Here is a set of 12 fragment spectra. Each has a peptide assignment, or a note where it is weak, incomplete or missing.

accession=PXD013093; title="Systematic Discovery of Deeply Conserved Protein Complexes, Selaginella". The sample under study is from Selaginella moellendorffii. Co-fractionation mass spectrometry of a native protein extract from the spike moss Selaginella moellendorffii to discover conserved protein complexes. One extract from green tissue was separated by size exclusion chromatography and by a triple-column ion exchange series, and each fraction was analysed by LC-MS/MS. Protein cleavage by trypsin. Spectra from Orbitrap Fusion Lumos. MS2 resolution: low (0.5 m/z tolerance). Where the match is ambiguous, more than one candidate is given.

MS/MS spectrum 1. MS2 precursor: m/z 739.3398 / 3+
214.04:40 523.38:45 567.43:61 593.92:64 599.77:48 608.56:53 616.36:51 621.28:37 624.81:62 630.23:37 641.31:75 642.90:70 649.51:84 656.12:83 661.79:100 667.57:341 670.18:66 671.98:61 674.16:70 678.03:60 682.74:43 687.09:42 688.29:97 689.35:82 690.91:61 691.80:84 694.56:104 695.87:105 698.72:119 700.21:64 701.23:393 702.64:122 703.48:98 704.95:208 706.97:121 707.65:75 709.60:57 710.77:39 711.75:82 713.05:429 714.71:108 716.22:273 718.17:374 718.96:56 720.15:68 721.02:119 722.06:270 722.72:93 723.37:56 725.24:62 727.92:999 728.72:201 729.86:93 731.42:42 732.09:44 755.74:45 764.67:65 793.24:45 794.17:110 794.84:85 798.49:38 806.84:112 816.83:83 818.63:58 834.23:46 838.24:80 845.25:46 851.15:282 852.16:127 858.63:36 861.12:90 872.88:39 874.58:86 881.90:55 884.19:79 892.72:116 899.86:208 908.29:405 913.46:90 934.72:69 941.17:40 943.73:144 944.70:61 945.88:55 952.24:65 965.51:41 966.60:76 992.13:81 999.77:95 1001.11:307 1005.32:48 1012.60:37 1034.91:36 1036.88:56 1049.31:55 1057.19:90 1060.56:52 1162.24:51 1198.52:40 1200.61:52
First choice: DTNANNNATNNSANSGEPVRR [likely]
Peak annotations:
mz,ion
593.92,y11(2+)
630.23,b6
667.57,y19(3+)
701.23,y13(2+) or y20(3+)
727.92,y14-18(2+)
794.17,y15(2+)
851.15,y16(2+)
908.29,y17(2+)
943.73,y18(2+) or b19(2+)

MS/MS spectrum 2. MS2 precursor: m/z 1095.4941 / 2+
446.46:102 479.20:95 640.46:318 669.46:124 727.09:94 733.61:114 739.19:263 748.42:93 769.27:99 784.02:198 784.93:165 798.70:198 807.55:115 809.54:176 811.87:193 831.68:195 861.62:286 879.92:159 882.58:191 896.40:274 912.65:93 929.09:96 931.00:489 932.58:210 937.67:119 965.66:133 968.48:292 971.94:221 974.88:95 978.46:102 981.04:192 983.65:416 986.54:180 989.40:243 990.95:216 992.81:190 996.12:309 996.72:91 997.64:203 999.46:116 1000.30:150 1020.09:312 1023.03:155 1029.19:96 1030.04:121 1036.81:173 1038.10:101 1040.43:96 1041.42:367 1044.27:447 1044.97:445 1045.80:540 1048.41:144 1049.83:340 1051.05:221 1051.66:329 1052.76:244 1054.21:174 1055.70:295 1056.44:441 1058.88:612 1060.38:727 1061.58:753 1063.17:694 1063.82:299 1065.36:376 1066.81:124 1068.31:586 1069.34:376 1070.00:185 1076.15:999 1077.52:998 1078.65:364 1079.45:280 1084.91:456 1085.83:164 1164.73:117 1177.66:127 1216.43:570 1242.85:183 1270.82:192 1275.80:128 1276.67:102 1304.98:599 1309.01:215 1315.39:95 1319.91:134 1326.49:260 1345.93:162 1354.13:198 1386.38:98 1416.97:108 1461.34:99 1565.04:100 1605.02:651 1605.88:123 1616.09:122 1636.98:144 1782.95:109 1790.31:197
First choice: VTEANATSSSSATSSGSTSSSQR [very likely]
Theoretical neutral mass: 2188.9680 Da
Explained intensity: 11%
Peak annotations:
mz,ion
669.46,b7-18
809.54,y8
861.62,b9
965.66,y10-18
983.65,y10
1084.91,y11
1085.83,y11 isotope
1242.85,y13
1416.97,y15
1605.02,y17
1605.88,y17 isotope
1782.95,b20-18

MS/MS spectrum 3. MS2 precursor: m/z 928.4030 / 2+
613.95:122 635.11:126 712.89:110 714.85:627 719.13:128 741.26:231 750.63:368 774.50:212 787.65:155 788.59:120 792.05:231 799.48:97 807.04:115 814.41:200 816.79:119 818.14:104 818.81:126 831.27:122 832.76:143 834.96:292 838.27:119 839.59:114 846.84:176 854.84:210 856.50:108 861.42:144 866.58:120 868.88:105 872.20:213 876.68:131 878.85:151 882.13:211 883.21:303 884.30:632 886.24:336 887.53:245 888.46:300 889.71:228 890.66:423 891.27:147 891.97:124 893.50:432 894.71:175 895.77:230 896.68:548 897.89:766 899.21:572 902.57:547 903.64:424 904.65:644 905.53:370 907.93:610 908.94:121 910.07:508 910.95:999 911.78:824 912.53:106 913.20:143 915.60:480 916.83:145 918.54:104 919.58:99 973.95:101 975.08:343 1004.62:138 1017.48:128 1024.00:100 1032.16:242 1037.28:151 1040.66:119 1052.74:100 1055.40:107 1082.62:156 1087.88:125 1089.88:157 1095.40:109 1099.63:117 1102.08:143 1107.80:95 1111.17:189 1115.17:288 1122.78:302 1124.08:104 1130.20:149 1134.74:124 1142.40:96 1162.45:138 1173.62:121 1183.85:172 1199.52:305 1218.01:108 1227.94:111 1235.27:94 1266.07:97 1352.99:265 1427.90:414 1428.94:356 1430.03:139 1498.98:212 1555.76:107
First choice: EEVAPNENGEEEGGNPGK [toss-up]
Peak annotations:
mz,ion
799.48,y16(2+)
883.21,b8
1427.90,y14
1428.94,y14 isotope
1555.76,b15

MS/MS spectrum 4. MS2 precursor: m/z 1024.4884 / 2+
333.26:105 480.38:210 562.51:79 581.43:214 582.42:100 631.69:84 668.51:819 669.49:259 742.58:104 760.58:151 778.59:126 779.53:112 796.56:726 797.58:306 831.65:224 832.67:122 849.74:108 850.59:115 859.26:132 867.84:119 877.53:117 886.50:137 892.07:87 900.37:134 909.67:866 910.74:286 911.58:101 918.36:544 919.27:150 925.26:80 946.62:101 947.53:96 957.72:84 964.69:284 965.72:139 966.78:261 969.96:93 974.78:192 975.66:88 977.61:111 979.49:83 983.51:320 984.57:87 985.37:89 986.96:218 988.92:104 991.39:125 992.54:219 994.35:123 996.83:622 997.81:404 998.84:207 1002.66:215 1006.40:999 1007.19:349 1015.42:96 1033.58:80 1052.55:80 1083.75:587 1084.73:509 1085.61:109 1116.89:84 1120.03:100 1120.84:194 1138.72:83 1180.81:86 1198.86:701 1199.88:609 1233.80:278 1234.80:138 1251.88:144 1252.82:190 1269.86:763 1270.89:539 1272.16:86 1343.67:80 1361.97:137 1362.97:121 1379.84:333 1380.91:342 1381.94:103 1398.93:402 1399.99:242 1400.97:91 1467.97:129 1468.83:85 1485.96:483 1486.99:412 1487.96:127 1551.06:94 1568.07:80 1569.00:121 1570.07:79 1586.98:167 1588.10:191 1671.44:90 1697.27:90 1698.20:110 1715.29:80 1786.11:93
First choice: unidentified

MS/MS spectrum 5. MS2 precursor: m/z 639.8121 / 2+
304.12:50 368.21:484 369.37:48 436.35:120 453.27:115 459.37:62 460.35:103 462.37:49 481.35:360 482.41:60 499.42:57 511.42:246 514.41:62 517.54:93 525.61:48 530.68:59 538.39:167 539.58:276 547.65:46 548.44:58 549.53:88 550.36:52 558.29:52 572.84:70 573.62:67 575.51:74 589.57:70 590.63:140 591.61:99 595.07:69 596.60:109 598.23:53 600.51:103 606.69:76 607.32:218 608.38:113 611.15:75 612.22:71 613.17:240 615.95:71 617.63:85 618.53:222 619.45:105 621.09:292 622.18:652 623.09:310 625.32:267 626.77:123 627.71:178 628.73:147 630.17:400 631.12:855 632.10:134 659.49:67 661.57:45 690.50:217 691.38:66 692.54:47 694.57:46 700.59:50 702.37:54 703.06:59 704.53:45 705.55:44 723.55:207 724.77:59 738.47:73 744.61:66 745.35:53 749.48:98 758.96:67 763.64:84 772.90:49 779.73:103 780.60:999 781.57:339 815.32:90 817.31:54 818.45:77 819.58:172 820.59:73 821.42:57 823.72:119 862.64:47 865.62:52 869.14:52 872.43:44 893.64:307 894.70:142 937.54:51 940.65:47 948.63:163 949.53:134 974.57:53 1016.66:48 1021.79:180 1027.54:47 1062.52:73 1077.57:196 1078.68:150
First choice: EQQLGSSLDSSK [very likely]
Theoretical neutral mass: 1277.6099 Da
Explained intensity: 38%
Peak annotations:
mz,ion
368.21,b3-18
436.35,y4
481.35,b4-18
499.42,b4
511.42,y10(2+)
538.39,b5-18
549.53,y5
618.53,y6-18
619.45,y6-18 isotope
625.32,b6-18
631.12,precursor-18(2+)
723.55,y7
780.60,y8
781.57,y8 isotope
893.64,y9
894.70,y9 isotope
940.65,b9-18
1021.79,y10
1027.54,b10-18

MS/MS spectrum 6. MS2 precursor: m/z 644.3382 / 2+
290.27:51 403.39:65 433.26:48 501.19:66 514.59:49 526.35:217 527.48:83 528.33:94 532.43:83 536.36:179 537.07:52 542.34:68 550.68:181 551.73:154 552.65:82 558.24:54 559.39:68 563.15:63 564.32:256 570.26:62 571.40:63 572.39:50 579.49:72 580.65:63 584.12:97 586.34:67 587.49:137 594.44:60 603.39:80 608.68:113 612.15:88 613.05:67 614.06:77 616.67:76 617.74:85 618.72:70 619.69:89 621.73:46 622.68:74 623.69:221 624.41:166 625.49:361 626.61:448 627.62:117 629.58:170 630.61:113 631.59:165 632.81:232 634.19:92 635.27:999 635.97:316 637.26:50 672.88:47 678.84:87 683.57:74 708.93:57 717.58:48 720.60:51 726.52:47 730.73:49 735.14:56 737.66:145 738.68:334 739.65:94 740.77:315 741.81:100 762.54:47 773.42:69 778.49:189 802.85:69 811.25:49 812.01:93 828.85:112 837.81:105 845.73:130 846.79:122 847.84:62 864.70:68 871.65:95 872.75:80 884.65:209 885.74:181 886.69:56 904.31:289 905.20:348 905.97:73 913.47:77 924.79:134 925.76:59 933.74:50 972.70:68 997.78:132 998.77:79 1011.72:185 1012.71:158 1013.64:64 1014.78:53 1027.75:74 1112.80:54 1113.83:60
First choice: TDFSVLVGAHNK [very likely]
Theoretical neutral mass: 1286.6619 Da
Explained intensity: 22%
Peak annotations:
mz,ion
433.26,b4-18
526.35,y5
527.48,y5 isotope
532.43,b5-18
625.49,y6
635.27,precursor-18(2+)
738.68,y7
739.65,y7 isotope
762.54,b7
837.81,y8
924.79,y9
925.76,y9 isotope
1027.75,b10

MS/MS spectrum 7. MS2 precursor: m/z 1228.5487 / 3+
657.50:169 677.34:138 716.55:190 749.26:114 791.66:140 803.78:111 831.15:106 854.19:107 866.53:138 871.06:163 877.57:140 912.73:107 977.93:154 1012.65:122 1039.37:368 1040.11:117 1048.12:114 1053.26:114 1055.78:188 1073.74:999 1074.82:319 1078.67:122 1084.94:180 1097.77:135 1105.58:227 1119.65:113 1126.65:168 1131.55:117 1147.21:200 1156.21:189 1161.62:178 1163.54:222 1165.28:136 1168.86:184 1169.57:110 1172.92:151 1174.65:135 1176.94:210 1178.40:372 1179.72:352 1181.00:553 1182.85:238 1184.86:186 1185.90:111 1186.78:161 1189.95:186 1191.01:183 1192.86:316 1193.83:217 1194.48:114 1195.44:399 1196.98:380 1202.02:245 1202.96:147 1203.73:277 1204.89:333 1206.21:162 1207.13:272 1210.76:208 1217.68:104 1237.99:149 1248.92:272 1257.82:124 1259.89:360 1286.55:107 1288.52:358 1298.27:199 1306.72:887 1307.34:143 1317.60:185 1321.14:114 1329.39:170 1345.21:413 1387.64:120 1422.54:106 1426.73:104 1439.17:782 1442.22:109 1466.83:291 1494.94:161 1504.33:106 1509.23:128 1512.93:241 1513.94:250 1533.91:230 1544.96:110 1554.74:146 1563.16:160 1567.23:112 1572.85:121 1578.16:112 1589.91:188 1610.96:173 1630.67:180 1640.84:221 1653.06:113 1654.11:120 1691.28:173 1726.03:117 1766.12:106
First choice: NTQVAAHNPSGGSETTTAVEAADTNGEPNDENVETR [likely]
Peak annotations:
mz,ion
912.73,b19(2+)
1012.65,b21(2+)
1048.12,b22(2+)
1073.74,y9
1074.82,y9 isotope
1105.58,b23(2+)
1156.21,b24(2+)
1533.91,b31(2+)

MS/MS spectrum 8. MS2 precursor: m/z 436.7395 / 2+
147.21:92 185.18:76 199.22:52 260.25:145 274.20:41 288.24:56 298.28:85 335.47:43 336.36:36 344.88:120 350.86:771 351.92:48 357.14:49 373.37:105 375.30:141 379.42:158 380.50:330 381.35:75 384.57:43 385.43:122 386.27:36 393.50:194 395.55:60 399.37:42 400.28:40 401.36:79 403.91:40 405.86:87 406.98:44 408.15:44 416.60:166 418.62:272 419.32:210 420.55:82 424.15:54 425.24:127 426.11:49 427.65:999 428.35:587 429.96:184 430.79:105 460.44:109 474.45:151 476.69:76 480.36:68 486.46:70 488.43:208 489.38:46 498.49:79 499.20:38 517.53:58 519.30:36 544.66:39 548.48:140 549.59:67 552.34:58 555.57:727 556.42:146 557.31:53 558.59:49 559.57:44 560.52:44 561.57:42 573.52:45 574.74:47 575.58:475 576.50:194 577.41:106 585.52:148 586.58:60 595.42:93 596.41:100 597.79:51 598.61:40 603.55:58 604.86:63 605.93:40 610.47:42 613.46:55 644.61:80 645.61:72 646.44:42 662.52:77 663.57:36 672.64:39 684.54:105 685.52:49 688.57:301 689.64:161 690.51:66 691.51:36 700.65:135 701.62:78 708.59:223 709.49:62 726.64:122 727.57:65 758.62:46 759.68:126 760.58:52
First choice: DGPETLLK [very likely]
Theoretical neutral mass: 871.4651 Da
Explained intensity: 28%
Peak annotations:
mz,ion
147.21,y1
260.25,y2
350.86,y6(2+)
373.37,y3
379.42,y7(2+)
399.37,b4
427.65,precursor-18(2+)
474.45,y4
595.42,b6-18
603.55,y5
613.46,b6
700.65,y6
701.62,y6 isotope
708.59,b7-18
709.49,b7-18 isotope
726.64,b7
727.57,b7 isotope

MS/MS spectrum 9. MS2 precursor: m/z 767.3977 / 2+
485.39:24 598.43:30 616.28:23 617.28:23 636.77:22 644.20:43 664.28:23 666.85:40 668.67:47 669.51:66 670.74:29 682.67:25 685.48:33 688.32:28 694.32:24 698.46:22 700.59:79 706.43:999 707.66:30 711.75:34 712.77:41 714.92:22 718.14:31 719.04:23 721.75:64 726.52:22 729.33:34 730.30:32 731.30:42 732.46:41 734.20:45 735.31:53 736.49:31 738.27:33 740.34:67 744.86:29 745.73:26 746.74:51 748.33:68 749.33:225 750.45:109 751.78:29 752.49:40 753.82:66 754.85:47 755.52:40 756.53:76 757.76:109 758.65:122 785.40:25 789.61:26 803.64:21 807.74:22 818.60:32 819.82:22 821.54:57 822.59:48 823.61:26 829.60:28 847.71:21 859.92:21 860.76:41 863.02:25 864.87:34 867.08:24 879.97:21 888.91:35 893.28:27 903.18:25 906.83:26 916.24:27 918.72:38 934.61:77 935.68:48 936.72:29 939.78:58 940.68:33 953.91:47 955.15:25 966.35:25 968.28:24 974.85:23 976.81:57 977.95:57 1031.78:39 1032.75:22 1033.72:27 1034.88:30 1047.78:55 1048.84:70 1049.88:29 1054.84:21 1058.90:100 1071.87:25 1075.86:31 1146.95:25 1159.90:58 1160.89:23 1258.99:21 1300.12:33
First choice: M(ox)QVQLETAEILSR [long shot]
Peak annotations:
mz,ion
616.28,b5
617.28,y5
688.32,y6
758.65,precursor-18(2+)

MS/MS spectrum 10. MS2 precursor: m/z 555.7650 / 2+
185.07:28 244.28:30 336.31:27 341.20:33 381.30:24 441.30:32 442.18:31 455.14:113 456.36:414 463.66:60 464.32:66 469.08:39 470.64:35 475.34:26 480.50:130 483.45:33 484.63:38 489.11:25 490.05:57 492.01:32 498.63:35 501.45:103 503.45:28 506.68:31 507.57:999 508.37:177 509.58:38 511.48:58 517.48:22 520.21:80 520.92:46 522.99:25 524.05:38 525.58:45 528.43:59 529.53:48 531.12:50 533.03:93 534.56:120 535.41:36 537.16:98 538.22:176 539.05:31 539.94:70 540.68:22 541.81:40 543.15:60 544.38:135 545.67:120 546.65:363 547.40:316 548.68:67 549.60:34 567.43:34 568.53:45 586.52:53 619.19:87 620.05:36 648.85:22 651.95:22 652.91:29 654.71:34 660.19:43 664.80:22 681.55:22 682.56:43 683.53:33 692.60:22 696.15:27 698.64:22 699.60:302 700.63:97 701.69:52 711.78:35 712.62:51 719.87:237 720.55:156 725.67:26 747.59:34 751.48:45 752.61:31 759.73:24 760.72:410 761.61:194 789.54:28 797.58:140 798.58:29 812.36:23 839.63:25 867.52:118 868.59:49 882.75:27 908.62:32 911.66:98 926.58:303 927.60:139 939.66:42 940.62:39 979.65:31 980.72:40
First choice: AIEDDWHPK [likely]
Peak annotations:
mz,ion
244.28,y2
381.30,y3
544.38,b5
546.65,precursor-18(2+)
567.43,y4
682.56,y5
797.58,y6
798.58,y6 isotope
867.52,b7
868.59,b7 isotope
908.62,y7-18
926.58,y7
927.60,y7 isotope

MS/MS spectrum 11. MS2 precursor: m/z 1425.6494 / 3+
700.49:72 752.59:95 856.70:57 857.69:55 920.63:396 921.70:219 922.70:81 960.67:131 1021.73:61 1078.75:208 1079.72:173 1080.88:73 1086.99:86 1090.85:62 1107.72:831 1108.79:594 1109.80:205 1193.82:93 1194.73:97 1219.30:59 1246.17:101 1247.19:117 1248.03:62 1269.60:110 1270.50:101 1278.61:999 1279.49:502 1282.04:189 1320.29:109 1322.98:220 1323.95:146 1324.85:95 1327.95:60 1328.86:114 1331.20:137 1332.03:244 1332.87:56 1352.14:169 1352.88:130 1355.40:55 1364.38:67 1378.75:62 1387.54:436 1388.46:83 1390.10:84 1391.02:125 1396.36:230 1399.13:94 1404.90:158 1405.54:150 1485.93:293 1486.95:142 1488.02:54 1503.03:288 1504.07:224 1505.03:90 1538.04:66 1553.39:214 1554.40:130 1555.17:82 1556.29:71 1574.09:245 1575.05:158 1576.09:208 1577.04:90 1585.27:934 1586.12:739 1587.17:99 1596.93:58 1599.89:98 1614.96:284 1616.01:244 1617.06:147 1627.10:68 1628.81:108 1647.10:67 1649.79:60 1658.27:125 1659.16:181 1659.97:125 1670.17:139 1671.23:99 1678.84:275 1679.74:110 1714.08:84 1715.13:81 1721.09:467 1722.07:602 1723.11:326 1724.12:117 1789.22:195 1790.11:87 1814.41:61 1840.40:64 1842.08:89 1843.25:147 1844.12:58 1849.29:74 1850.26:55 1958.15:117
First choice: no peptide assigned

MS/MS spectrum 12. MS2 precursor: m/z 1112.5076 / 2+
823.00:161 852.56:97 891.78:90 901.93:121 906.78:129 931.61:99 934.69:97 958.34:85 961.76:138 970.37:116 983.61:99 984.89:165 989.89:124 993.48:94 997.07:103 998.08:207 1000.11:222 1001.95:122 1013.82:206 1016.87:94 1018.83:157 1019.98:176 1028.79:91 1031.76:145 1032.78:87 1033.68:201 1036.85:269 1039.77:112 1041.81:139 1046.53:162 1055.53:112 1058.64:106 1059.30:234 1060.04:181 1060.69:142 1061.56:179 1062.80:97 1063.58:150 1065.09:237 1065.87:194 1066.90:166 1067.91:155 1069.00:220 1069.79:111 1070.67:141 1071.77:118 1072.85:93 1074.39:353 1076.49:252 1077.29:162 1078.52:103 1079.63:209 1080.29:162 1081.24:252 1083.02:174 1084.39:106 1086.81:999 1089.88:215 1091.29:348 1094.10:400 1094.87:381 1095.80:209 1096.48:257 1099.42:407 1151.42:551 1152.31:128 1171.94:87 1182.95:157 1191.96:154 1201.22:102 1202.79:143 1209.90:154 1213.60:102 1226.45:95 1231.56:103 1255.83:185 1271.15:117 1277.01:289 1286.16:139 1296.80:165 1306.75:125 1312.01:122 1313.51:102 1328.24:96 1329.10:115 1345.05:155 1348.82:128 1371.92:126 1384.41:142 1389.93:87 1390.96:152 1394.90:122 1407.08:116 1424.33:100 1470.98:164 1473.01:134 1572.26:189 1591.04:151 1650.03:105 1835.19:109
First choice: NM(ox)QASSAEISEVDSEVVADAR [long shot]
Peak annotations:
mz,ion
1060.69,y10